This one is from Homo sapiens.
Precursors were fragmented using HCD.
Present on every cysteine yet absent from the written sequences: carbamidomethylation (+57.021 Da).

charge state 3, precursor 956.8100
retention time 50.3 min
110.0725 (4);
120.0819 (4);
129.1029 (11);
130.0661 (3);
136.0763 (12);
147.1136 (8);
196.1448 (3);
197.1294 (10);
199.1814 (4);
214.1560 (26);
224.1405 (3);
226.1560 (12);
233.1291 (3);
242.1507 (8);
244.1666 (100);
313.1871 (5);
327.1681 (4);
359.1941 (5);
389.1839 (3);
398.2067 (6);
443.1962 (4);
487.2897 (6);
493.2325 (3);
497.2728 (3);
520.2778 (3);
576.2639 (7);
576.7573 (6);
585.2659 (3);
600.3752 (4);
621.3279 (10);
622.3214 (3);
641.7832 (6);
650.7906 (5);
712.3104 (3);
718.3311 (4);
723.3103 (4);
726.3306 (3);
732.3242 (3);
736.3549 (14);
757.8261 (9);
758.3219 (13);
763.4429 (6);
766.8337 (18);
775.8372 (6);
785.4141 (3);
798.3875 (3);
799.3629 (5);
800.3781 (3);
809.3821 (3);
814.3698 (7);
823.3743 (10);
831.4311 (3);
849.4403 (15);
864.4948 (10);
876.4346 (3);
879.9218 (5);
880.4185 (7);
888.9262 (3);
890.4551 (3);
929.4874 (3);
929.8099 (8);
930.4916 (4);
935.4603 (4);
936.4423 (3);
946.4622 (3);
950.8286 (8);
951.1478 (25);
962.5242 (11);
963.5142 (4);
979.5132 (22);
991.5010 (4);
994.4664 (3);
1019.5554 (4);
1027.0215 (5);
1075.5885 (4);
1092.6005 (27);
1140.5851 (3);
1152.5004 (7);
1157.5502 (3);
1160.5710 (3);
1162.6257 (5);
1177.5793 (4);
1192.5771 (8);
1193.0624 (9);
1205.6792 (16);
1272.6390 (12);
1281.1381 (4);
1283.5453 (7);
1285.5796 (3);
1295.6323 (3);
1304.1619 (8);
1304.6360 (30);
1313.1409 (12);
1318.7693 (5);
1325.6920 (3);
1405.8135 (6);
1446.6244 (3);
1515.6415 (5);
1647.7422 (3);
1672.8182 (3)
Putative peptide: QIAM(ox)ENIHSEMYSLLIDTYIKDPK 99%
Theoretical neutral mass: 2867.4085 Da | Precursor mass error: -0.1 ppm | Share of listed intensity explained: 65% | Cleavages seen: 18 of 23 | Protein match: Ribonucleoside-diphosphate reductase subunit M2 (RRM2, P31350) | Order not shown by the fragments: Q1-I2, M4-E5, N6-I7, H8-E10
Fragment matches:
mz,ion
244.1666,y2
1304.6360,b22-NH3^2
1092.6005,y9
214.1560,a2
951.1478,parent-NH3^3
979.5132,y8
766.8337,b13-H2O^2
1205.6792,y10
226.1560,y2-H2O
136.0763,Imm-Y
1313.1409,b22^2
129.1029,y1-H2O
823.3743,b14-H2O^2
864.4948,y7
147.1136,y1
242.1507,b2
576.2639,b10-H2O^2
880.4185,b15-NH3^2
1283.5453,b11-NH3
1152.5004,b10-NH3
487.2897,y4
576.7573,b10-NH3^2
763.4429,y6
641.7832,b11-H2O^2
1405.8135,y12
775.8372,b13^2
359.1941,y3
879.9218,b15-H2O^2
650.7906,b11^2
1318.7693,y11
313.1871,b3
799.3629,b7-NH3
1027.0215,y17^2
723.3103,b12-H2O^2
600.3752,y5
443.1962,b4-NH3
110.0725,Imm-H
876.4346,y22^3
888.9262,b15^2
798.3875,b7-H2O
732.3242,b12^2
493.2325,int IDTY
520.2778,int YIKD
1446.6244,b12-NH3
1140.5851,y19^2
585.2659,b10^2
224.1405,b2-H2O
994.4664,b17-NH3^2